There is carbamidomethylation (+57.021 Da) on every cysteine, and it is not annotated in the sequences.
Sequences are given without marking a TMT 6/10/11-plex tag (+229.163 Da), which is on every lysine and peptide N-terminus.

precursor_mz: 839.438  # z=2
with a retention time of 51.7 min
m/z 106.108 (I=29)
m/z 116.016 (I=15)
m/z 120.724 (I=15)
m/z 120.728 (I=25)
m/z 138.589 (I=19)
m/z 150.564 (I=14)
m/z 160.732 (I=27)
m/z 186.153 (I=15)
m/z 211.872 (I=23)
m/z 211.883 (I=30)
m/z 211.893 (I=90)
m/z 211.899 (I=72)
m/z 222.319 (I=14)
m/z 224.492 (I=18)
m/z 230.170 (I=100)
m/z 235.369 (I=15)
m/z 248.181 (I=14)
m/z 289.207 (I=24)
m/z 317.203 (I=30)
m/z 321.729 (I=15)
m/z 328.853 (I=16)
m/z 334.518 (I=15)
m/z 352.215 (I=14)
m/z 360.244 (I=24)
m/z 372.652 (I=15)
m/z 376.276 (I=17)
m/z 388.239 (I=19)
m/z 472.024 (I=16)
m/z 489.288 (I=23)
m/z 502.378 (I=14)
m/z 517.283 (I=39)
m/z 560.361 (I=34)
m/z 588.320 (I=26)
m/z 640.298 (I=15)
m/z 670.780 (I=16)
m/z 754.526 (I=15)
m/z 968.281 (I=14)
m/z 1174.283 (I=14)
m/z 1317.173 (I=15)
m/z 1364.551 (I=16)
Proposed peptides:
* SAEAENGETPSK | 99%
Modified residues: only the fixed ones; Elemental formula: C64[13C]8H118N16[15N]2O27; Explained intensity: 34%; Source protein: Replication factor C subunit 1 (Gnf1, P35600); Location: 18-29; Taxon: Drosophila melanogaster; Observed mass: 1676.861 Da
Fragment ions:
m/z 106.108 (I=29) <none>
m/z 116.016 (I=15) <none>
m/z 120.724 (I=15) <none>
m/z 120.728 (I=25) <none>
m/z 138.589 (I=19) <none>
m/z 150.564 (I=14) <none>
m/z 160.732 (I=27) <none>
m/z 186.153 (I=15) <none>
m/z 211.872 (I=23) <none>
m/z 211.883 (I=30) <none>
m/z 211.893 (I=90) <none>
m/z 211.899 (I=72) <none>
m/z 222.319 (I=14) <none>
m/z 224.492 (I=18) <none>
m/z 230.170 (I=100) <whole tag>
m/z 235.369 (I=15) <none>
m/z 248.181 (I=14) <none>
m/z 289.207 (I=24) <a1>
m/z 317.203 (I=30) <b1>
m/z 321.729 (I=15) <none>
m/z 328.853 (I=16) <none>
m/z 334.518 (I=15) <none>
m/z 352.215 (I=14) <none>
m/z 360.244 (I=24) <a2>
m/z 372.652 (I=15) <none>
m/z 376.276 (I=17) <y1>
m/z 388.239 (I=19) <b2>
m/z 472.024 (I=16) <none>
m/z 489.288 (I=23) <a3>
m/z 502.378 (I=14) <none>
m/z 517.283 (I=39) <b3>
m/z 560.361 (I=34) <y3>
m/z 588.320 (I=26) <b4>
m/z 640.298 (I=15) <none>
m/z 670.780 (I=16) <none>
m/z 754.526 (I=15) <none>
m/z 968.281 (I=14) <none>
m/z 1174.283 (I=14) <none>
m/z 1317.173 (I=15) <none>
m/z 1364.551 (I=16) <none>

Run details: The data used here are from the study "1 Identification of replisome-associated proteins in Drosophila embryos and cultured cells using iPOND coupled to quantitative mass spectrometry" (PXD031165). Sample organism: Drosophila melanogaster. Conditions of this sample: material: whole embryos; time: 3-5 h after egg laying (post-MZT); extract: iPOND streptavidin pull-down of EdU-labelled nascent chromatin; multiplexed conditions: EdU pulse and thymidine chase replicates. Proteolytic enzyme: trypsin. Fragmentation used: HCD.